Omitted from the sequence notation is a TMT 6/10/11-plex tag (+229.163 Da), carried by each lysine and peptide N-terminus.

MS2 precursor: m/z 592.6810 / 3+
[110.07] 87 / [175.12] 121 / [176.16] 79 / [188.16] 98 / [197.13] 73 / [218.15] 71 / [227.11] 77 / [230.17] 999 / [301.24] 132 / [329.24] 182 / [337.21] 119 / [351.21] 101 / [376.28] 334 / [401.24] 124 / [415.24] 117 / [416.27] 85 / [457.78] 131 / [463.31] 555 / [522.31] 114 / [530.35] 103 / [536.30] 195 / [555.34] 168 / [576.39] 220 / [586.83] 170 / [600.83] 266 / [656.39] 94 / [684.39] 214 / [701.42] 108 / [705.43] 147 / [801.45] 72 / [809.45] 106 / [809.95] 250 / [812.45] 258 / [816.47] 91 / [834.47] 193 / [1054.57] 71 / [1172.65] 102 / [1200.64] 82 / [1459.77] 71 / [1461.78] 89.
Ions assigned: y1 at 376.28, y2 at 463.31, y3 at 576.39, y4 at 705.43, y5 at 834.47, b1 at 329.24, b2 at 416.27, b4 at 701.42, b4^2 at 351.21, b5^2 at 415.24, b7^2 at 536.30, b8 at 1200.64, b8^2 at 600.83, y5-H2O at 816.47, b3-NH3 at 555.34, b4-NH3 at 684.39, b5-NH3 at 812.45, b7-NH3 at 1054.57, a1 at 301.24, a8 at 1172.65, cleaved tag at 230.17
Best match: VSREQIEELSK
P(correct): 99%
Precursor mass error: +1.0 ppm; Explained intensity: 69%; Backbone bonds with an ion: 9 of 10; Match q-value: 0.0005; Measured neutral mass: 1775.021 Da; Stretches of unproven order: R3-E4

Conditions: The origin of the sample is Lathyrus oleraceus subsp. oleraceus. Sample details: material: seed protein isolate. Digested with trypsin. Instrument = Q Exactive; fragmentation = HCD.